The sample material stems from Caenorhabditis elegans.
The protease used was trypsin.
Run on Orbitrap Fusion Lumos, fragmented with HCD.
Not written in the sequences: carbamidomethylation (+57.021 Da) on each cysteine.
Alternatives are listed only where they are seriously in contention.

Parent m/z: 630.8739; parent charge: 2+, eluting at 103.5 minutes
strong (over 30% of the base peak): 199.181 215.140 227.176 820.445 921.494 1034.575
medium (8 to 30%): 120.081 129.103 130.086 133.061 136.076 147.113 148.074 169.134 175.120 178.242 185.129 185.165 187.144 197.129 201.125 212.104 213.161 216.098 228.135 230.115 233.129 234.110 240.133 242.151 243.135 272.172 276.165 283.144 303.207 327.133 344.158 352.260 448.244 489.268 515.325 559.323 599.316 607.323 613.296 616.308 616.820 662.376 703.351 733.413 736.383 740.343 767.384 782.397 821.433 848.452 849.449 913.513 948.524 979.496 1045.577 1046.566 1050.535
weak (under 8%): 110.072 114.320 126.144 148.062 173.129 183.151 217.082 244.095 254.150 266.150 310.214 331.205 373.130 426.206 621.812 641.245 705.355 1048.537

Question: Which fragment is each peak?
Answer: 1034.58 is y10, 199.18 is a2, 921.49 is y9, 227.18 is b2, 820.45 is y8, 733.41 is y7, 129.10 is y1-H2O, 662.38 is y6, 147.11 is y1, 448.24 is y4, 130.09 is y1-NH3

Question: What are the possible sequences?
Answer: LIITSATLDSVK (99%)

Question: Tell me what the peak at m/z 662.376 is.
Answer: The m/z 662.376 peak is y6, meaning the last 6 residues (TLDSVK), charge 1+.

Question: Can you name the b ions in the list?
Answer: b2.

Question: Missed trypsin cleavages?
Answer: No.

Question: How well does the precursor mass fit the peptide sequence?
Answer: The mass error is -0.3 ppm, as the calculated m/z is 630.8741.